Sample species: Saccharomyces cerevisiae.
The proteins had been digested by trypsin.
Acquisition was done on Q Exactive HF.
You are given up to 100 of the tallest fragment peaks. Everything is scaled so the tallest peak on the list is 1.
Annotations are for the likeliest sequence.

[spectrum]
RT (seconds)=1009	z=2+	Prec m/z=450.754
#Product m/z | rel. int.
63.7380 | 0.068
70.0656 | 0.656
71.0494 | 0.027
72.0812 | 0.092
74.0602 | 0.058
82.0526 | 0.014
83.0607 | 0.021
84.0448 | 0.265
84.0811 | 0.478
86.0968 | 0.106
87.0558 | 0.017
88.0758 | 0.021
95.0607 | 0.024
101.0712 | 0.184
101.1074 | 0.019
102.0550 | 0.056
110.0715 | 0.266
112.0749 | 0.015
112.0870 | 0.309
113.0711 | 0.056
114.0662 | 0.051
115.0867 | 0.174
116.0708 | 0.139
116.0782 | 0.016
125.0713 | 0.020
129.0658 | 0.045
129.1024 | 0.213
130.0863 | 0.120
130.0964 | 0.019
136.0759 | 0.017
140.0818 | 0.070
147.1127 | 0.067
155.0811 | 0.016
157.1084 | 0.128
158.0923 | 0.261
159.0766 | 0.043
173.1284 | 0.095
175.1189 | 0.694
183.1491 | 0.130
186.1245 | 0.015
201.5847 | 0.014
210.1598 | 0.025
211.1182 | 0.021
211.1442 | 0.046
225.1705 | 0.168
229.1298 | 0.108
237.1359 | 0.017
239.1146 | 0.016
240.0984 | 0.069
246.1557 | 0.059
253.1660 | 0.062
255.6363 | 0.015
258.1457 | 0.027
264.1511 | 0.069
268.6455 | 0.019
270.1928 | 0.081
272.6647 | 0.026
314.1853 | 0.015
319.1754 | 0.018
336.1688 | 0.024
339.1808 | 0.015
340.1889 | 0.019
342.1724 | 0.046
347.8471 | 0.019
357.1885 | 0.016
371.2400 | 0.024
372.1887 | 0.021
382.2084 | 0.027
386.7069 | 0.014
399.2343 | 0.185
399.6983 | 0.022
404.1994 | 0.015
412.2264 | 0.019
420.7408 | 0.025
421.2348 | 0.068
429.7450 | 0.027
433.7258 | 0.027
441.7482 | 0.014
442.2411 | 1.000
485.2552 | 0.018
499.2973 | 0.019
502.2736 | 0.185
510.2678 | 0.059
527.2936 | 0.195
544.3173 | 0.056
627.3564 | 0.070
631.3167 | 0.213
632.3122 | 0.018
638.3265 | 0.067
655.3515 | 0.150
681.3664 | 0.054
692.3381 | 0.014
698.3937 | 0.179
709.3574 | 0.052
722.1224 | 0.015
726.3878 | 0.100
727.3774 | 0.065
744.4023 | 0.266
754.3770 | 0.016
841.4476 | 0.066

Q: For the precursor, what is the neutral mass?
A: The value is 899.493 Da, the product of (m/z − 1.00728) and 2.

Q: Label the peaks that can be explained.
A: 84.0448 = E-H2O immonium, 86.0968 = L/I immonium, 101.0712 = Q immonium, 102.0550 = E immonium, 112.0870 = R-NH3 immonium, 157.1084 = y1-H2O, 158.0923 = y1-NH3, 175.1189 = y1, 229.1298 = y2-NH3, 246.1557 = y2, 253.1660 = b2-NH3, 255.6363 = b4-NH3++, 264.1511 = b4++, 270.1928 = b2, 319.1754 = b5-H2O++, 357.1885 = y3-NH3, 371.2400 = a3, 382.2084 = b3-NH3, 399.2343 = b3, 441.7482 = precursor-H2O++, 442.2411 = precursor-NH3++, 499.2973 = a4, 502.2736 = y4, 510.2678 = b4-NH3, 527.2936 = b4, 627.3564 = a5, 631.3167 = y5, 638.3265 = b5-NH3, 655.3515 = b5, 698.3937 = a6, 709.3574 = b6-NH3, 726.3878 = b6, 727.3774 = y6-NH3, 744.4023 = y6

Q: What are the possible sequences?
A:
1. RLEQQAR, almost certain

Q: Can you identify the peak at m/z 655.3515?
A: It is b5 at m/z 655.3515: the first 5 residues (RLEQQ), charge 1+.

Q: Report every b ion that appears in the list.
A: b2, b3, b4, b5 and b6.